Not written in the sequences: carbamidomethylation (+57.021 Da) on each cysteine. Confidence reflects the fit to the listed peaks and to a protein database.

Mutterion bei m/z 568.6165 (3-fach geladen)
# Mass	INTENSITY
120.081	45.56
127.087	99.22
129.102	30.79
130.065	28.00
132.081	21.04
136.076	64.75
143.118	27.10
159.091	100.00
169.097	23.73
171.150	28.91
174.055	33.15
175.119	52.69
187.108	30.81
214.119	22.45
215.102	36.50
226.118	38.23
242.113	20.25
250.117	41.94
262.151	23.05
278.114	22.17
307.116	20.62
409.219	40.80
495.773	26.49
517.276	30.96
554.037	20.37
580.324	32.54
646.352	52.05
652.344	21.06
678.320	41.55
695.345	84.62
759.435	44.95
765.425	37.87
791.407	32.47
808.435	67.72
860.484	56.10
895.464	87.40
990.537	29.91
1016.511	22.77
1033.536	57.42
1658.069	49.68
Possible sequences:
1) VDGPSNTPQLDK[Carbamyl]FSR 0.90
Matched intensity: 38% | Cleavages seen: 8 of 14 | Residues the ladder does not order: V1-D2, G3-T7, P8-Q9
Ions assigned: immonium F (120.08); y1 (175.12); a2 (187.11); b2 (215.10); internal GPS (242.11); y2 (262.15); y3 (409.22); y8++ (517.28); y4 (580.32); y5-NH3 (678.32); y5 (695.35); y6-NH3 (791.41); y6 (808.44); y8-NH3 (1016.51); y8 (1033.54)

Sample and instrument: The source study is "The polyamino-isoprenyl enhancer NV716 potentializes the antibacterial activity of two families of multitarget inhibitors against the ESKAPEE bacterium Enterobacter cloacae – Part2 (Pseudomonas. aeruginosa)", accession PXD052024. Sample: Pseudomonas aeruginosa BWHPSA046. Experimental condition: strain: PAO1; material: total cell lysate; extract: streptavidin enrichment of desthiobiotin-clicked proteins. The digest was prepared with trypsin. The peptides were measured on Q Exactive Plus. These are deconvoluted peaks, so an ion of higher charge, the precursor included, can appear at its 1+ m/z.